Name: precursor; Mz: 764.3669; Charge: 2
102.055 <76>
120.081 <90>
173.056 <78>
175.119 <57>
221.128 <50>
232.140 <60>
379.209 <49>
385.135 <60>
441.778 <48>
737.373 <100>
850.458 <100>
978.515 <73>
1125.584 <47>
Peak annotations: y1 at 175.119, y2 at 232.140, y3 at 379.209, y6 at 737.373, y7 at 850.458, y8 at 978.515, y9 at 1125.584, b2 at 173.056, b4-H2O at 385.135, imm. E at 102.055, imm. F at 120.081
Suggested sequence: DGETFQLMNLFGR (confident, 99%)
PTMs: none; Elemental formula: C67H102N18O21S; Theoretical neutral mass: 1526.7188 Da; Matched intensity: 89%; Bonds covered: 8 of 12; From protein: Alpha-2u globulin (Mup5, Q9JJI2); Organism: Rattus norvegicus; Residues the ladder does not order: D1-G2, E3-T4, M8-L10

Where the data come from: In terms of species, the sample is from Rattus norvegicus. Digestion enzyme: trypsin.